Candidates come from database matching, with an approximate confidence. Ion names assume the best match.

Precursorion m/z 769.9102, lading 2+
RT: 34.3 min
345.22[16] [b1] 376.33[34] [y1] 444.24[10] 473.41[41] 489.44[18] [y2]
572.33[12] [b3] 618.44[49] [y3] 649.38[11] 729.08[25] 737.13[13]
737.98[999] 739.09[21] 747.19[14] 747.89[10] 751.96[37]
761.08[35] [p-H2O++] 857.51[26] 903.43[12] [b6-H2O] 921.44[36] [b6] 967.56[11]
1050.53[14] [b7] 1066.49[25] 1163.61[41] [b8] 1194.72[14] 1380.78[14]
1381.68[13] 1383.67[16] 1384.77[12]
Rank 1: (tmt)-DVQSM(ox)DELK(tmt)
P(correct): 0.90
Modified residues: a TMT 6/10/11-plex tag on the N-terminus, oxidation on M5 and a TMT 6/10/11-plex tag on K9 | Formula: C59[13C]8H113N13[15N]2O23S | Intensity explained: 17% | Bond coverage: 5 of 8 | Protein: Transcription elongation factor SPT6 (SUPT6H, Q7KZ85) | Protein positions: 453-461 | Measured neutral mass: 1537.806 Da

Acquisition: Source species: Homo sapiens. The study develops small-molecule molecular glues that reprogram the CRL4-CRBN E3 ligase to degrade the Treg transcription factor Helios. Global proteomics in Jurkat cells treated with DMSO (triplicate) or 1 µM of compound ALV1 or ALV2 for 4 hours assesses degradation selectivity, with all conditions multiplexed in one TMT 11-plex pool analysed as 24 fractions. The sample: run type: fraction series; strain: Jurkat; material: cells; health: T-cell acute lymphoblastic leukemia cell line; time: 4 hours; tmt channels: vehicle (DMSO) x3, ALV1 1 µM, ALV2 1 µM; fraction: 22. Enzymatic digestion was performed using trypsin. Measured on Orbitrap Fusion Lumos (CID). Fragment m/z values are accurate only to about 0.5.